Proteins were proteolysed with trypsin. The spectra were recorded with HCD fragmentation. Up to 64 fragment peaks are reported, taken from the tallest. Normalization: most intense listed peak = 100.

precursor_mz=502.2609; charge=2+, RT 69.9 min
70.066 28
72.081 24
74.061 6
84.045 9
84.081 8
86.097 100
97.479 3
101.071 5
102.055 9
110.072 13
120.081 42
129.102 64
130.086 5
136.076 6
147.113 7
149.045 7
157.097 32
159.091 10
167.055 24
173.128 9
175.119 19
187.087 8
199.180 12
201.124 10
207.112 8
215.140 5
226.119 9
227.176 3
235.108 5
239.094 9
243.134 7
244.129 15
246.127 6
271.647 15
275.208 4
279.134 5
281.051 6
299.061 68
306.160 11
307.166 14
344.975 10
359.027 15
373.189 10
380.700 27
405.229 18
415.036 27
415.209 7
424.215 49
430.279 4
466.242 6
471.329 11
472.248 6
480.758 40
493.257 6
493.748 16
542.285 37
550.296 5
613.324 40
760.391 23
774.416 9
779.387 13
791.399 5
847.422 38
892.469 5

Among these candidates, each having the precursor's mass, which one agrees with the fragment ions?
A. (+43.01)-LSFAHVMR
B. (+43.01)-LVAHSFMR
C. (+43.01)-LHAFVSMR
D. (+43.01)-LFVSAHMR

A, sequence (+43.01)-LSFAHVMR. Matched b and y fragment ions: 14 for A, 6 for B, 6 for C and 6 for D.

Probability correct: 99%
Matched peaks: 72.081 imm. V, 86.097 imm. L/I, 110.072 imm. H, 120.081 imm. F, 129.102 a1, 157.097 b1, 175.119 y1, 207.112 internal SF-CO, 226.119 b2-H2O, 235.108 internal SF, 244.129 b2, 271.647 y4 2+, 306.160 y2, 307.166 y5 2+, 373.189 b3-H2O, 380.700 y6 2+, 405.229 y3, 415.209 b7 2+, 424.215 y7 2+, 493.257 parent-H2O 2+, 493.748 parent-NH3 2+, 542.285 y4, 613.324 y5, 760.391 y6, 847.422 y7